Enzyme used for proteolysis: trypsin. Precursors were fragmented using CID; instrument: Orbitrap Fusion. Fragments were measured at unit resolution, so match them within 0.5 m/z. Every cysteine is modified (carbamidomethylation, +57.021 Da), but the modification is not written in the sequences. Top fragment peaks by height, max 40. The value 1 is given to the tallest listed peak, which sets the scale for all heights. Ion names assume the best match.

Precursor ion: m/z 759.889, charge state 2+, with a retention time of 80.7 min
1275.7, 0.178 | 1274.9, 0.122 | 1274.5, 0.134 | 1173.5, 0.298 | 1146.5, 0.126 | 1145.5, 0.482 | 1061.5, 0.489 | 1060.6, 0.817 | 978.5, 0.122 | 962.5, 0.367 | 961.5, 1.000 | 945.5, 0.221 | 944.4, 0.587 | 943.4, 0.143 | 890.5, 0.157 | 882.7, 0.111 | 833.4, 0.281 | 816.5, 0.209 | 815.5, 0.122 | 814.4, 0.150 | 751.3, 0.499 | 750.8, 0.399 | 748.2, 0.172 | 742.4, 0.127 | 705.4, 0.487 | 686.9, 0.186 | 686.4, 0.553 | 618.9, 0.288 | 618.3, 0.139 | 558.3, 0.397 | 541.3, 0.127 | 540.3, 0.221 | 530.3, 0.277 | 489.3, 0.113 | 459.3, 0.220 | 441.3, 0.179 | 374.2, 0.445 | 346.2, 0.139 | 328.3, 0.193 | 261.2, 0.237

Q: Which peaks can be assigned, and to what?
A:
261.2  y3
328.3  b3-H2O
346.2  b3
374.2  y4
441.3  b4-H2O
459.3  b4
489.3  y5
530.3  a5
540.3  b5-H2O
558.3  b5
618.3  y6
686.4  b6
705.4  y7
751.3  prec-H2O(2+)
814.4  b7
833.4  y8
943.4  y9-H2O
944.4  y9-NH3
945.5  y9-NH3+i
961.5  y9
962.5  y9+i
1060.6  y10
1061.5  y10+i
1145.5  b10
1146.5  b10+i
1173.5  y11
1274.5  y12

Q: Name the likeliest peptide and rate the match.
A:
1) FPTLVQQSEDLGGK | 99%

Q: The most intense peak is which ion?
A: m/z 961.5 = y9; the last 9 residues (QQSEDLGGK), charge 1+.

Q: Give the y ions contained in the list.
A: y3, y4, y5, y6, y7, y8, y9, y10, y11 and y12.